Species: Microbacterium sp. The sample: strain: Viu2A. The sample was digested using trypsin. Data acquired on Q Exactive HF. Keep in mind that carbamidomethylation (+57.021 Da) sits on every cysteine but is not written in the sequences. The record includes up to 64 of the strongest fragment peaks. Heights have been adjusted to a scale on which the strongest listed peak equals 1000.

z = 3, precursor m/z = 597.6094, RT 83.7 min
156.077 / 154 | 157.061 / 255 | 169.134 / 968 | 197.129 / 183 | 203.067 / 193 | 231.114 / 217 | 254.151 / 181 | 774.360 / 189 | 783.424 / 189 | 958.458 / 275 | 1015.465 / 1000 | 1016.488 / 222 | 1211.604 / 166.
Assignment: SDFTEPVGPSFWERH - 90%
Chemical formula: C82H111N21O25
Theoretical neutral mass: 1789.8060 Da
Share of listed intensity explained: 79%
Cleavages seen: 6 of 14
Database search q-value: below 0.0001
Observed mass: 1789.806 Da
Order taken from the database: S1-D2, F3-E5, P6-V7, P9-S10, F11-R14
Ions assigned: y1 at 156.08, internal PV-28 at 169.13, internal PV at 197.13, b2 at 203.07, internal PVG at 254.15, y5 at 774.36, y7 at 958.46, y8 at 1015.47, y10 at 1211.60